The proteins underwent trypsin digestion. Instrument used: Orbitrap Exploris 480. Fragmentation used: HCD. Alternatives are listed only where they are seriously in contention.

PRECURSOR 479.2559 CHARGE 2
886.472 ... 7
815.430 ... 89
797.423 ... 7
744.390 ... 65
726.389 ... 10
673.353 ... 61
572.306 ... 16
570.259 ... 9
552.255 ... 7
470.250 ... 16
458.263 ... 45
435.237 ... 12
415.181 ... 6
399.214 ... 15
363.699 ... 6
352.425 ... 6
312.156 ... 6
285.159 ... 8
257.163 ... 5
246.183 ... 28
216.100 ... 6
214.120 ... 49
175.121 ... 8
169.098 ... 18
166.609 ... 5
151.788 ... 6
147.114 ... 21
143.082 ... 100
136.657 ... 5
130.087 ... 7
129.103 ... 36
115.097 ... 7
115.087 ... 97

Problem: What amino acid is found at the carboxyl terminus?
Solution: The residue is lysine (K).

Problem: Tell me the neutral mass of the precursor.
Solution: First m/z − 1.00728, then × 2: 956.497 Da.

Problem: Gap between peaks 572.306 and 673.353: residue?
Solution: The separation is 101.047, consistent with threonine (T) at residue mass 101.048.

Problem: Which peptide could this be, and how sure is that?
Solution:
1. AAAATNPDVK (99%)

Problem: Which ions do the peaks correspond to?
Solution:
115.087  a2
129.103  y1-H2O
130.087  y1-NH3
143.082  b2
147.114  y1
214.120  b3
216.100  int TN
246.183  y2
257.163  a4
285.159  b4
312.156  int PDV
363.699  y7-H2O^2
399.214  y8-H2O^2
458.263  y4
470.250  precursor-H2O^2
572.306  y5
673.353  y6
726.389  y7-H2O
744.390  y7
797.423  y8-H2O
815.430  y8
886.472  y9

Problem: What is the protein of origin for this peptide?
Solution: Rubrerythrin (C3Y92_00590, A0A4P6HGD8, Solidesulfovibrio carbinolicus), residues 29 to 38.

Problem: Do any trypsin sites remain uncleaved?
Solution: Missed sites: 0.

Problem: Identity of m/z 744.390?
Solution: The peak at m/z 744.390 comes from y7, that is, the last 7 residues (ATNPDVK), charge 1+.

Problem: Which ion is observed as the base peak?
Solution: m/z 143.082 is due to b2, that is, the first 2 residues (AA), charge 1+.